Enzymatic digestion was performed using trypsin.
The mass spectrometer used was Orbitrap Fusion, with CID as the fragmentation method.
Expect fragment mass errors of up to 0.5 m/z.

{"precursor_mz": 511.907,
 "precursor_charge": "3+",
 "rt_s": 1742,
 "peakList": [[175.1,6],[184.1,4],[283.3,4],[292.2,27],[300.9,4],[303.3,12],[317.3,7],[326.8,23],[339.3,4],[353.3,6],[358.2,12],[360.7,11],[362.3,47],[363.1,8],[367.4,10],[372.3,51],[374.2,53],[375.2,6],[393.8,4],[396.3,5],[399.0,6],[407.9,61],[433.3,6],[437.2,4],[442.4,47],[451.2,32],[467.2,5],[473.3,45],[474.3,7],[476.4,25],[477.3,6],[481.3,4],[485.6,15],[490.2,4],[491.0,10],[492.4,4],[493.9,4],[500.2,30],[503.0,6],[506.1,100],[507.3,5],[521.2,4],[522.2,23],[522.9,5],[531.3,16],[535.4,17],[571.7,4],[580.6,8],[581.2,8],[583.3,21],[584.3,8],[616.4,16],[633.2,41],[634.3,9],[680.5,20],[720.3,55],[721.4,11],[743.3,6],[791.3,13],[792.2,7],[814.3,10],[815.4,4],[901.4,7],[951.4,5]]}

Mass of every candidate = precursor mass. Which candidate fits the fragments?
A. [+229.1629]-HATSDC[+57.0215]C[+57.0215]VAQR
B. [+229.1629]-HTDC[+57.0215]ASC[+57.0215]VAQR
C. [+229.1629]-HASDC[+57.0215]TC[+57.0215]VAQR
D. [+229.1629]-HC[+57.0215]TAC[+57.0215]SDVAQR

Choose B, [+229.1629]-HTDC[+57.0215]ASC[+57.0215]VAQR. Counting the matched b and y ions gives 15 for A, 26 for B, 15 for C and 11 for D.

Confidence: 99%
Ion assignments: y1 +R = 175.1; y2 +Q = 303.3; y3 +A = 374.2; y4 +V = 473.3; y5 +C[+57.0215] = 633.2; y5++ = 317.3; y6 +S = 720.3; y6++ = 360.7; y7 +A = 791.3; y7++ = 396.3; y8 +C[+57.0215] = 951.4; y8++ = 476.4; b1 +[+229.1629]-H = 367.4; b1++ = 184.1; b3 +TD = 583.3; b3++ = 292.2; b4 +C[+57.0215] = 743.3; b4++ = 372.3; b5 +A = 814.3; b5++ = 407.9; b6 +S = 901.4; b6++ = 451.2; b7++ +C[+57.0215] = 531.3; b8++ +V = 581.2; b9++ +A = 616.4; b10++ +Q = 680.5; b6-H2O++ = 442.4; b7-H2O++ = 522.2; a1 = 339.3; parent-H2O+++ = 506.1; y3 M+1 = 375.2; y4 M+1 = 474.3; y5 M+1 = 634.3; y6 M+1 = 721.4; y7 M+1 = 792.2; b5 M+1 = 815.4